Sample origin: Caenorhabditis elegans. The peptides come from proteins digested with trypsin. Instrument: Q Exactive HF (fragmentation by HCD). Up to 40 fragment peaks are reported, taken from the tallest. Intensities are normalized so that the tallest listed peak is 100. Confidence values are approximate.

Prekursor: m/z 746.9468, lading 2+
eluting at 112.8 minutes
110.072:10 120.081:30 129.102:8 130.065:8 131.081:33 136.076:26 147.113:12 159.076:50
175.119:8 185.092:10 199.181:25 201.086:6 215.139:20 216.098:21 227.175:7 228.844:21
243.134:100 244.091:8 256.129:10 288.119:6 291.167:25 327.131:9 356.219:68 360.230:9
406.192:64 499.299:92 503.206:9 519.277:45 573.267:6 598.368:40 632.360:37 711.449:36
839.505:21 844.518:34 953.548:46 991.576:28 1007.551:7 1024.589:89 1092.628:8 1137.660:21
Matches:
1. LELIANQIVPQVR (confidence 99%)
Modified residues: none | Molecular formula: C67H117N19O19 | Precursor mass error: +1.2 ppm | Bonds covered: 9 of 12 | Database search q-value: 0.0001 | Organism: Caenorhabditis elegans | Order not fixed by the main ion series: L1-E2, P10-V12
Assignments: y1 (175.119); internal LI-CO (199.181); a2 (215.139); internal LI (227.175); b2 (243.134); b3 (356.219); y4 (499.299); y5 (598.368); y6 (711.449); y7 (839.505); y8 (953.548); y9-NH3 (1007.551); y9 (1024.589); y10 (1137.660)